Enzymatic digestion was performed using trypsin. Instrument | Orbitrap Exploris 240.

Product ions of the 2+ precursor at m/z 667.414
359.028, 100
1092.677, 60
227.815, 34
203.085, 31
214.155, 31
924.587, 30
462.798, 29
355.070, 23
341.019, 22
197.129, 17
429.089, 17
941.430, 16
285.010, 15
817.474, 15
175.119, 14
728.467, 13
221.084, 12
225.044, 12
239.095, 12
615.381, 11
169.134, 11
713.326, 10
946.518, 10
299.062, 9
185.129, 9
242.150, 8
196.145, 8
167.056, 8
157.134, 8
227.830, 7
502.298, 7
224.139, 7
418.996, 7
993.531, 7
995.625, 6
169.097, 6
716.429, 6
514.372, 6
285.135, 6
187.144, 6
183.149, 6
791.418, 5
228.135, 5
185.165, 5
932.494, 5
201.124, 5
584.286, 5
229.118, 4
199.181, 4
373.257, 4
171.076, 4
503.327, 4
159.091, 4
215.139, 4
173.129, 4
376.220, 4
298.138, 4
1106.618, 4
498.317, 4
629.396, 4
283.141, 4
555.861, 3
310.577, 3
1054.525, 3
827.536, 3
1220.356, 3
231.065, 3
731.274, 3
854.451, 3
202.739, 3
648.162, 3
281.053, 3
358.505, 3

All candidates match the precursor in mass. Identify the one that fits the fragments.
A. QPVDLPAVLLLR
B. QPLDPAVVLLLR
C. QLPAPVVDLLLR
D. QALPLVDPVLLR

QLPAPVVDLLLR (C). How many b and y ions does each candidate match? 2 for A, 4 for B, 11 for C and 3 for D.

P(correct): 0.99
Marked peaks: 175.119 y1; 214.155 a2; 224.139 b2-18; 242.150 b2; 462.798 y8^2; 498.317 y9^2; 514.372 y4; 629.396 y5; 728.467 y6; 827.536 y7; 924.587 y8; 995.625 y9; 1092.677 y10